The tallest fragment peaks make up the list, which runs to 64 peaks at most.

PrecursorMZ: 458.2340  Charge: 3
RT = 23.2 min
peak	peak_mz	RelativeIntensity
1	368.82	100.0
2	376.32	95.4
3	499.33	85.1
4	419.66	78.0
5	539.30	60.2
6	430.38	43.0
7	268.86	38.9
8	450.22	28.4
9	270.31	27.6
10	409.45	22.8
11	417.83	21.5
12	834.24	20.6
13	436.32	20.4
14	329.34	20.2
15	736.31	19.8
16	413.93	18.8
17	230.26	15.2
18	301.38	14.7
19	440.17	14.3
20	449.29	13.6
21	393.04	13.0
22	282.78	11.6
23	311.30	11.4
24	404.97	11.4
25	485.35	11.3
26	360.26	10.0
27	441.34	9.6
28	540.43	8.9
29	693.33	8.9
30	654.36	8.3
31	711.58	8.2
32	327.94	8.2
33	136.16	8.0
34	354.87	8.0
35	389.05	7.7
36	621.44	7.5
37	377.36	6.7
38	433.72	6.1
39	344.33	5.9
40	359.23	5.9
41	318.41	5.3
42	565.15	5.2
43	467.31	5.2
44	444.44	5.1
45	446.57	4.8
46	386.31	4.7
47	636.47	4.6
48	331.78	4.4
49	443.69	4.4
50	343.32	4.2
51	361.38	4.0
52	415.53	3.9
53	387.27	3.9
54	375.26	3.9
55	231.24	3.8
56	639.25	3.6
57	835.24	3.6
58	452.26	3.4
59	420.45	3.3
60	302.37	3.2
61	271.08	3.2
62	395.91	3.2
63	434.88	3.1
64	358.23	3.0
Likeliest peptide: (tmt)-APS(ph)PGDYK(tmt) - firm
Modified residues: a TMT 6/10/11-plex tag on the N-terminus, phosphorylation on S3 and a TMT 6/10/11-plex tag on K8
Chemical formula: C53[13C]8H96N11[15N]2O20P
Explained intensity: 58%
Backbone bonds with an ion: 6 of 7
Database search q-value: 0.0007
Protein match: Protein AF-17 (MLLT6, P55198)
Location: 421-428
Taxon: Homo sapiens
Neutral mass: 1371.680 Da
Annotation: imm. Y = 136.16, y2 2+ = 270.31, b4-H3PO4 2+ = 282.78, b1 = 301.38, b5-H3PO4 2+ = 311.30, y3 2+ = 327.94, b4 2+ = 331.78, y1-H2O = 358.23, y1-NH3 = 359.23, b5 2+ = 360.26, b6-H3PO4 2+ = 368.82, y1 = 376.32, y1 isotope = 377.36, y5 2+ = 404.97, b6 2+ = 417.83, b7-H3PO4 2+ = 450.22, b3-H3PO4 = 467.31, b7 2+ = 499.33, y2 = 539.30, y2 isotope = 540.43, b3 = 565.15, b5-H3PO4 = 621.44, y3 = 654.36, y4 = 711.58, b6-H3PO4 = 736.31, b6 = 834.24, b6 isotope = 835.24

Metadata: Sample: Homo sapiens. Nuclear/cytosolic fractionation; LysC/trypsin digestion, TMT labelling and pooling, Fe-NTA phosphopeptide enrichment, high-pH reversed-phase fractionation (6 fractions); nanoLC on Accucore150 C18, Orbitrap Fusion Lumos, SPS-MS3 TMT. The sample: strain: HEK293T; material: cells; extract: phosphopeptide enrichment (Fe-NTA); fraction: 5. Proteins were cut into peptides with trypsin. The peptide ions were fragmented by CID; the mass spectrometer was Orbitrap Fusion Lumos. Low-resolution MS/MS; allow 0.5 m/z on fragment masses.